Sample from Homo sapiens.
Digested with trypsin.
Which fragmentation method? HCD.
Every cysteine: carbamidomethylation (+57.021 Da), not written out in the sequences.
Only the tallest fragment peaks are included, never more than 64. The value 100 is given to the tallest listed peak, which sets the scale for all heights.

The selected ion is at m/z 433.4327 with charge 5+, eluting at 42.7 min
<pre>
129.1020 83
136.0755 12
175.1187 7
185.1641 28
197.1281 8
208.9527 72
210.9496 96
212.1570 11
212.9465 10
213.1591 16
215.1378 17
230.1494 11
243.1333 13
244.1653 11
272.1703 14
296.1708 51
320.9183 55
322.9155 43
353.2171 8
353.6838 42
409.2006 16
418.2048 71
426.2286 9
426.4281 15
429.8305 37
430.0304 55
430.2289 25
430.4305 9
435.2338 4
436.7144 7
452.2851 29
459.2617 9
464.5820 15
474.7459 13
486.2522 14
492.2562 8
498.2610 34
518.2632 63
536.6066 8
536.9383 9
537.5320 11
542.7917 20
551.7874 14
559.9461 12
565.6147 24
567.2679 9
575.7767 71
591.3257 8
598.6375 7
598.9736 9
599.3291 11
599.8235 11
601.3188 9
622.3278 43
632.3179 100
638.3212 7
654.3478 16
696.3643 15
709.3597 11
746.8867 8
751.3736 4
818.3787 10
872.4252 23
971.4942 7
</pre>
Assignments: 136.0755 = imm. Y, 175.1187 = y1, 215.1378 = internal IE-28, 230.1494 = internal TK, 243.1333 = internal IE, 272.1703 = y2, 296.1708 = y4^2, 353.2171 = b3-17, 353.6838 = y5^2, 409.2006 = y6-18^2, 418.2048 = y6^2, 429.8305 = precursor-18^5, 430.0304 = precursor-17^5, 430.2289 = internal KVSD, 435.2338 = y3, 452.2851 = b4-17, 464.5820 = y11^3, 474.7459 = y7^2, 498.2610 = y12^3, 518.2632 = y8^2, 536.6066 = y13^3, 536.9383 = y13^3+i, 565.6147 = y14^3, 567.2679 = y9-17^2, 575.7767 = y9^2, 598.6375 = y15^3, 598.9736 = y15^3+i, 599.3291 = b11-18^2, 599.8235 = b11-17^2, 632.3179 = y10^2, 654.3478 = b6-17, 696.3643 = y11^2, 746.8867 = y12^2, 818.3787 = y6-17
Candidate peptides:
* QLKVSDTKIDSIEDRYPR - confident
Modified residues: none
Formula: C93H155N27O32
Calculated monoisotopic mass: 2162.1331 Da
Precursor error: -2.8 ppm
Protein match: FAS-associated death domain protein (FADD, Q13158)
Measured neutral mass: 2162.127 Da
Residues whose order the peaks leave open: Q1-K3